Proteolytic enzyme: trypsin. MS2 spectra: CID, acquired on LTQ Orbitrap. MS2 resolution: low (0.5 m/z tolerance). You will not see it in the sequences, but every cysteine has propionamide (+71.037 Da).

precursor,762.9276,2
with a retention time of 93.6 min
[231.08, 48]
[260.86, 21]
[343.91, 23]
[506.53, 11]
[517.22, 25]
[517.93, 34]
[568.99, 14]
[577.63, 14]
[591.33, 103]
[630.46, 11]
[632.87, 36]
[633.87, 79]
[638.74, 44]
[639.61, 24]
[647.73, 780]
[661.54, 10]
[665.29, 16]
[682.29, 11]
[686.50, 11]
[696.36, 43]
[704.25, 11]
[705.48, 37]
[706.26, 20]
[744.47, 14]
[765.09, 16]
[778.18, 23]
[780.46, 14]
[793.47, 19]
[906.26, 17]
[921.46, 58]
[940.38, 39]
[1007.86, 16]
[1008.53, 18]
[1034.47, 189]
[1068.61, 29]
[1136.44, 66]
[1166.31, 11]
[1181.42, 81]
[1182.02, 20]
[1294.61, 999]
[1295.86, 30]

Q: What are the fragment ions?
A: 231.08: y2 | 260.86: b2 | 343.91: y3 | 517.22: b4 | 591.33: b9^2+ | 632.87: y10^2+ | 647.73: b10^2+ | 696.36: b11^2+ | 940.38: b7 | 1068.61: b8 | 1136.44: y9 | 1181.42: b9 | 1294.61: b10

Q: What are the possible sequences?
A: IFKKPYYQIIPD, 0.99

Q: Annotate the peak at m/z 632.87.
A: The ion y10^2+ accounts for m/z 632.87: the last 10 residues (KKPYYQIIPD), charge 2+.

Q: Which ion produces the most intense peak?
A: m/z 1294.61 is labelled b10, which refers to the first 10 residues (IFKKPYYQII), charge 1+.

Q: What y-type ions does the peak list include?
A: y2, y3, y9 and y10.

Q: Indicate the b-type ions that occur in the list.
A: b2, b4, b7, b8, b9, b10 and b11.